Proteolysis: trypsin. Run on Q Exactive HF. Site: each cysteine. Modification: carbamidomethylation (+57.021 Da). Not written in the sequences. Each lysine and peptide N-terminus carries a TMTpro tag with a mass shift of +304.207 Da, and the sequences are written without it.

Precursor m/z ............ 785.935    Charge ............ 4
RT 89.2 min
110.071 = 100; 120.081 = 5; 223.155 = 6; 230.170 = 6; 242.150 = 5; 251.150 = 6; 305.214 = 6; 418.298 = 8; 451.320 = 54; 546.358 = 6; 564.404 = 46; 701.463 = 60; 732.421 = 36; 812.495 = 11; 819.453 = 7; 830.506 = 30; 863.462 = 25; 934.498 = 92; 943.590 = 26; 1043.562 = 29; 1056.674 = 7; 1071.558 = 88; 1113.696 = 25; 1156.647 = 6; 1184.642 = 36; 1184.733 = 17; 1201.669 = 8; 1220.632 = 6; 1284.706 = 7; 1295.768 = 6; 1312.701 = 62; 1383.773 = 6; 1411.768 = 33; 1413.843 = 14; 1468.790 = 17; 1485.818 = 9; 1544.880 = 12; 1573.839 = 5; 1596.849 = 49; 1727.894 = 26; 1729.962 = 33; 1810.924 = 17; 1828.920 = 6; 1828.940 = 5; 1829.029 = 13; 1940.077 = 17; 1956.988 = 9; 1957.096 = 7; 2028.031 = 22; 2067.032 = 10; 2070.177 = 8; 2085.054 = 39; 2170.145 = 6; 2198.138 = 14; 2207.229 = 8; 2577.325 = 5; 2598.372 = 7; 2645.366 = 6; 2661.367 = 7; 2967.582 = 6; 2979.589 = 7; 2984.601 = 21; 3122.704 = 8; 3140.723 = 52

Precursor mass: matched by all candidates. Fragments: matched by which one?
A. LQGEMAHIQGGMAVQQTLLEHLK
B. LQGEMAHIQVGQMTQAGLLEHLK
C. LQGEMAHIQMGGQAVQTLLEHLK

The answer is B.

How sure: 99%
Annotated peaks:
110.071,imm. H
223.155,HI-CO internal
242.150,IQ internal
251.150,HI internal
305.214,cleaved tag
418.298,b1
451.320,y1
546.358,b2
564.404,y2
701.463,y3
732.421,b4
812.495,y4-H2O
830.506,y4
863.462,b5
934.498,b6
943.590,y5
1043.562,a7
1056.674,y6
1071.558,b7
1113.696,y7
1156.647,a8
1184.642,b8
1184.733,y8
1220.632,b20++
1284.706,a9
1295.768,y9-NH3
1312.701,b9
1383.773,a10
1411.768,b10
1413.843,y10
1468.790,b11
1544.880,y11
1596.849,b12
1727.894,b13
1729.962,y13
1810.924,b14-H2O
1828.940,b14
1829.029,y14
1956.988,b15
1957.096,y15
2028.031,b16
2067.032,b17-H2O
2070.177,y16
2085.054,b17
2170.145,a18
2198.138,b18
2207.229,y17
2577.325,b21
3140.723,parent